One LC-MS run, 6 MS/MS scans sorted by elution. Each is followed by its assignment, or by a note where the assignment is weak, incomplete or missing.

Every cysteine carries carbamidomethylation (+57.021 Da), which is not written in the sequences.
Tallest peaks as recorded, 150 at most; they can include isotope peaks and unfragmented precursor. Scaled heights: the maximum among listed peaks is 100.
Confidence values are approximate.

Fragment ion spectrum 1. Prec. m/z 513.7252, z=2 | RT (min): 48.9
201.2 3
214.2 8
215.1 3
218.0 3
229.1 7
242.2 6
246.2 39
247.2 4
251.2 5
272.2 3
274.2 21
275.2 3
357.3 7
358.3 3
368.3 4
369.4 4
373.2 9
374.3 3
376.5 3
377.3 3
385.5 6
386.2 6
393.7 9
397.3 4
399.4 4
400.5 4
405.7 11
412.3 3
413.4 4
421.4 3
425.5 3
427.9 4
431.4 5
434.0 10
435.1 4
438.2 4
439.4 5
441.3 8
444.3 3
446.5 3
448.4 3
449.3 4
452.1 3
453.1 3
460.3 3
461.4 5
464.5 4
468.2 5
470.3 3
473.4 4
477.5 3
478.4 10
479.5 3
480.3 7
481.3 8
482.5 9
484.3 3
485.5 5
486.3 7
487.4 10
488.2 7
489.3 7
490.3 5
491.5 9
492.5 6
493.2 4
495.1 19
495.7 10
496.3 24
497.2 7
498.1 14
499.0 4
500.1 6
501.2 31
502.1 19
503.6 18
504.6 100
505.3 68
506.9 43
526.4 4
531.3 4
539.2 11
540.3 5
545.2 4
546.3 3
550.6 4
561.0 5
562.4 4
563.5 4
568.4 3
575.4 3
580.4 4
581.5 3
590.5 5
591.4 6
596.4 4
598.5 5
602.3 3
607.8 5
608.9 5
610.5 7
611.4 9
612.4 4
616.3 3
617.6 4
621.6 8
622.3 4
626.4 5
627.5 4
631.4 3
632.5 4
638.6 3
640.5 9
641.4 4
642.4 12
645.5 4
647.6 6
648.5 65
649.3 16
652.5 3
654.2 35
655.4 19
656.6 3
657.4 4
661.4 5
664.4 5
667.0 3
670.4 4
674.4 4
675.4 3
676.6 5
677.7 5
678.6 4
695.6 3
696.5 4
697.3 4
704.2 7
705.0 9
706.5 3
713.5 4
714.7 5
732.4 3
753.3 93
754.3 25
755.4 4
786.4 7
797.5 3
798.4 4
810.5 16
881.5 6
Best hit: CIVDTCMK
Match probability: 0.40
Matched peaks: 246.2 = a2, 274.2 = b2, 373.2 = b3, 434.0 = y7^2, 438.2 = y3, 504.6 = parent-H2O^2, 539.2 = y4, 540.3 = y4+i, 654.2 = y5, 655.4 = y5+i, 753.3 = y6, 754.3 = y6+i

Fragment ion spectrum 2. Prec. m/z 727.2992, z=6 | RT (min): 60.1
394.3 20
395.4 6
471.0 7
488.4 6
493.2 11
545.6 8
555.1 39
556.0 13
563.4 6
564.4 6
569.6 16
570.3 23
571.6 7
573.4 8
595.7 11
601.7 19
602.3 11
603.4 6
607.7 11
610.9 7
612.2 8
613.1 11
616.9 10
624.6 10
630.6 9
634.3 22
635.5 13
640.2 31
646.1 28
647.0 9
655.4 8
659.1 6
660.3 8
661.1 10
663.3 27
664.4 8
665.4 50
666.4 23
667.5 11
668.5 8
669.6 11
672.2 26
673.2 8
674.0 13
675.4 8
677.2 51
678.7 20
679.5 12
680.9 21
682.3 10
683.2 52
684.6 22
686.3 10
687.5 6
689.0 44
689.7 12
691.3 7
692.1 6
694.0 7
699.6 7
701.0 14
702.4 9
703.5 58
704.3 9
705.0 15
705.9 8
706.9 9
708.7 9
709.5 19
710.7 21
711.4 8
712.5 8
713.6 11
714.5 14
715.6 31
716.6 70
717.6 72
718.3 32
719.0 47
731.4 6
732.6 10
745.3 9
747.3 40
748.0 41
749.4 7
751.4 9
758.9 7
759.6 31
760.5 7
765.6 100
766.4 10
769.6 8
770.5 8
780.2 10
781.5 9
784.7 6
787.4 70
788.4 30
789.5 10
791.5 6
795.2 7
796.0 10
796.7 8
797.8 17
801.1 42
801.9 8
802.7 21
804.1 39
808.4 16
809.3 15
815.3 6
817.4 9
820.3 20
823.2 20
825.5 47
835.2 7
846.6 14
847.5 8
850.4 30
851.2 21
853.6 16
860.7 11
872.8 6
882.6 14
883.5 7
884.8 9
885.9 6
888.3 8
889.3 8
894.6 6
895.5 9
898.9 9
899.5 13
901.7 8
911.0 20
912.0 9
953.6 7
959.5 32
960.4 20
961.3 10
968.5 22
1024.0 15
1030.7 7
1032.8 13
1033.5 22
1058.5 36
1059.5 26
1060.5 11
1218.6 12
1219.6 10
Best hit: not identified

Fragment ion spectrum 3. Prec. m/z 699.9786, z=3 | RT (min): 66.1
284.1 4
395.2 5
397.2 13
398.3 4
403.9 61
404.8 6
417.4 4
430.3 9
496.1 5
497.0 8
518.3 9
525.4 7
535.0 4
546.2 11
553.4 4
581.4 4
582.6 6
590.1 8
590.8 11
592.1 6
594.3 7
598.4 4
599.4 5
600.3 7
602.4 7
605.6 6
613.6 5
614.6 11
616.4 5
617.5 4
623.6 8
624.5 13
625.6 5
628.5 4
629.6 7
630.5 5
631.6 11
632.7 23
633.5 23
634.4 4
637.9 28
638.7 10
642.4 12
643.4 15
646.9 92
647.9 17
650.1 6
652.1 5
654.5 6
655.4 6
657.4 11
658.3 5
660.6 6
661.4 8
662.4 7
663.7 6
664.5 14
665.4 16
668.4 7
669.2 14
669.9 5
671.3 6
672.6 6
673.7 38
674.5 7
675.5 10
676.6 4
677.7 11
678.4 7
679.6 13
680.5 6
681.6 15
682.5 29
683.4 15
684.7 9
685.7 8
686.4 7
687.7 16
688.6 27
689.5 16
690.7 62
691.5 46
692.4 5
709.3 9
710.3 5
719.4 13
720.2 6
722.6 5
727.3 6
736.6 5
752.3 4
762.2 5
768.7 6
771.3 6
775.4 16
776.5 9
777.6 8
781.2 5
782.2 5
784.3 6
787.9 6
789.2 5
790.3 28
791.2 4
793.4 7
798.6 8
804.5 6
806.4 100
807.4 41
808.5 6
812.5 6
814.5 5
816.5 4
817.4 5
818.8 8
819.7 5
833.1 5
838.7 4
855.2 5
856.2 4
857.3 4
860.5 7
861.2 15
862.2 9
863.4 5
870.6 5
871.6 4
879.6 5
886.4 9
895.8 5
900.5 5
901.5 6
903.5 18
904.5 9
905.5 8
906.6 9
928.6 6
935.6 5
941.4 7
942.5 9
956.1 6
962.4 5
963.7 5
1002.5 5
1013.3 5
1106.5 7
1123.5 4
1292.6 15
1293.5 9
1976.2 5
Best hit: IPHEEEQADGWPYEQNR
Match probability: 0.80
Matched peaks: 403.9 = y6^2, 497.0 = y7^2, 546.2 = y4, 637.9 = b11-H2O^2, 646.9 = b11^2, 673.7 = y11-H2O^2 or y11-NH3^2, 682.5 = y11^2, 709.3 = y5, 710.3 = y5+i, 806.4 = y6, 807.4 = y6+i, 962.4 = b16^2, 1106.5 = b10, 1292.6 = b11, 1293.5 = b11+i

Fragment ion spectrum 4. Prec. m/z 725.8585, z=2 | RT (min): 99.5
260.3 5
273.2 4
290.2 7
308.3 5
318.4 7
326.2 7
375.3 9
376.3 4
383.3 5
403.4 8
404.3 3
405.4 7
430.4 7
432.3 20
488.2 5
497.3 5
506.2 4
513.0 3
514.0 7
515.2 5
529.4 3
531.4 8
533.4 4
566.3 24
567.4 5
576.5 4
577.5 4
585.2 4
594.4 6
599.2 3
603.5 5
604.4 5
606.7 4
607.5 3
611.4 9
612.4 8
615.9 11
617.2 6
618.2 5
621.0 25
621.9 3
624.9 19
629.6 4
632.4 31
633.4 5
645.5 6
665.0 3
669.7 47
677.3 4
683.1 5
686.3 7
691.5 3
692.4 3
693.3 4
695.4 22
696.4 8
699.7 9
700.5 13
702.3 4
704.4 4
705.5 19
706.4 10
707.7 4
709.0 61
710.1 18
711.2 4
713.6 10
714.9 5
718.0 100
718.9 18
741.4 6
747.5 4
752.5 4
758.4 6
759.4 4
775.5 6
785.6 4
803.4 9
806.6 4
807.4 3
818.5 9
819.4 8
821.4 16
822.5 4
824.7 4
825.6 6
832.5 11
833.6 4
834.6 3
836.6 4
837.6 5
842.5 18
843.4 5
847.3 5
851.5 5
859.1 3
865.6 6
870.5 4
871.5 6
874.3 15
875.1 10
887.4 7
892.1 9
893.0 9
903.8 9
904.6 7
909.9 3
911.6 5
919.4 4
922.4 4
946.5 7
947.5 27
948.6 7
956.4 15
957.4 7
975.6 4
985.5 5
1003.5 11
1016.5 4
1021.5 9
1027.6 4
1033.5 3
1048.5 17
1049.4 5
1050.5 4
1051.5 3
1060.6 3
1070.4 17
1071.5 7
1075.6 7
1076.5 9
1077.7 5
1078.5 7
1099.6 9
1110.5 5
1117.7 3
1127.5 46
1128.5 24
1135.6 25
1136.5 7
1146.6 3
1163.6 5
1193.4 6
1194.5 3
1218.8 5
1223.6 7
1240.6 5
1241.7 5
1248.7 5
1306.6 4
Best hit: no confident match

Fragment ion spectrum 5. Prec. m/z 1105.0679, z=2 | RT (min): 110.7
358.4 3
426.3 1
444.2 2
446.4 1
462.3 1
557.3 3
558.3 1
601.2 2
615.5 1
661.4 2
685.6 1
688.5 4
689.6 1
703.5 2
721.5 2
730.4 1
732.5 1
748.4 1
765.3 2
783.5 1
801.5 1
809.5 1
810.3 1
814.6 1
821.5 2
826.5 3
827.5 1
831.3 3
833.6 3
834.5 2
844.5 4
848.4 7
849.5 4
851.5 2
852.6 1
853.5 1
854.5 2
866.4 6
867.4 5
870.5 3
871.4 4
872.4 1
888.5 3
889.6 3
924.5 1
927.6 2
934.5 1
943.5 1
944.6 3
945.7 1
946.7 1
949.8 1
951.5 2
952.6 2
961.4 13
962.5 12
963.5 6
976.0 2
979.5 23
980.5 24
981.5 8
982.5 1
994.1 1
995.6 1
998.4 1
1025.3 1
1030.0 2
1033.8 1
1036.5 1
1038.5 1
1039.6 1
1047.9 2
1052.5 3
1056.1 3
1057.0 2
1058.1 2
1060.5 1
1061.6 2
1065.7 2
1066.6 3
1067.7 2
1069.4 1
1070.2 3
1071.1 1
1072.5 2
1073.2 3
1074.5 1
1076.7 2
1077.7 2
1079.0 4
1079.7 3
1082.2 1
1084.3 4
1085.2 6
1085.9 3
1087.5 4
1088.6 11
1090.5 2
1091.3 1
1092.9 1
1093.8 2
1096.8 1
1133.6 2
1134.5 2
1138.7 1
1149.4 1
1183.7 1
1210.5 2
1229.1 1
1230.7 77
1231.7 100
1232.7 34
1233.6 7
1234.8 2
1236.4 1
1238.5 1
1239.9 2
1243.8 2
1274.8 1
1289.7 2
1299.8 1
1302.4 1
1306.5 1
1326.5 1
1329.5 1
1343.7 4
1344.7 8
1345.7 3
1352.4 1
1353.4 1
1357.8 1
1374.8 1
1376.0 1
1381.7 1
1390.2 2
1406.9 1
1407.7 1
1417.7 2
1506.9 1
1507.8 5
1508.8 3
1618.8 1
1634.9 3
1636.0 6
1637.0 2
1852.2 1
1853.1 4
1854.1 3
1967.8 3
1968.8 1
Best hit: SCITIQYIPPTDVSYINPK
Match probability: 0.99
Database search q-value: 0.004
Matched peaks: 358.4 = y3, 557.3 = b5-H2O, 558.3 = b5-H2O+i, 848.4 = b7-H2O, 866.4 = b7, 961.4 = b8-H2O, 979.5 = b8, 1061.6 = y18^2, 1230.7 = y11, 1343.7 = y12, 1634.9 = y14

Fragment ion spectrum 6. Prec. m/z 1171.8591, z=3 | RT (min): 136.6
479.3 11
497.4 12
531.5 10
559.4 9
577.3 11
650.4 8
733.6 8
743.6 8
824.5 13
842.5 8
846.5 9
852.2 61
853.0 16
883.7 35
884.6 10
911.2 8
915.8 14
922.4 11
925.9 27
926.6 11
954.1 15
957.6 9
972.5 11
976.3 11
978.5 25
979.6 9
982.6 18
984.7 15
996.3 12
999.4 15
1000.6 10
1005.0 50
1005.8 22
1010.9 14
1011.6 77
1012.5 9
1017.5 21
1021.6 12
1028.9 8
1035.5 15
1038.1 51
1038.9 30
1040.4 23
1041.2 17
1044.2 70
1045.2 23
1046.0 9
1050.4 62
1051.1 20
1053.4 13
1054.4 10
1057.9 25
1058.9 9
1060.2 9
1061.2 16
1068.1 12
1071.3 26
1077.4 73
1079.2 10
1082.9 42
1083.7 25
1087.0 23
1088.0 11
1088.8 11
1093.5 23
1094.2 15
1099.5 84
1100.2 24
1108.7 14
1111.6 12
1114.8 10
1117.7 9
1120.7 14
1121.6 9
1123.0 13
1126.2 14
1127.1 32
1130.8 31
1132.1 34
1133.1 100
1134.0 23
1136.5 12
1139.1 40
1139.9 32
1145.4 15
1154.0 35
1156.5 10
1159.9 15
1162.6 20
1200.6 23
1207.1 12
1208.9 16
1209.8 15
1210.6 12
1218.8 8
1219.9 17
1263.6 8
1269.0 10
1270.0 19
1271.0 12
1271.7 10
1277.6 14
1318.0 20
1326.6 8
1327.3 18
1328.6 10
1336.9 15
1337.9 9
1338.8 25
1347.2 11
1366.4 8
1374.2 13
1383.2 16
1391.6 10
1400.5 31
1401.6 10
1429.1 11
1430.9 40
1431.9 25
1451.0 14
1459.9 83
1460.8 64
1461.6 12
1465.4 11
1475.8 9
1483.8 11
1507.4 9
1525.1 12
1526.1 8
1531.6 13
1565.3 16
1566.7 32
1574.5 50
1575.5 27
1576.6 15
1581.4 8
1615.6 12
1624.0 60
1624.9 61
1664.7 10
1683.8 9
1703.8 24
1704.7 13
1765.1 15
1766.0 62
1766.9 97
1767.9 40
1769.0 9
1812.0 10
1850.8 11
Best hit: unknown

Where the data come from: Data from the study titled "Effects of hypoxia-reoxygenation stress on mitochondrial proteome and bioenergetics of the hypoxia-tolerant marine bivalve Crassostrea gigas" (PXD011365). Sample from Magallana gigas. The sample: material: gill mitochondria; extract: phosphoprotein-enriched mitochondrial proteins. The proteins underwent trypsin digestion. Fragmentation was done with CID. Fragment m/z values are accurate only to about 0.5.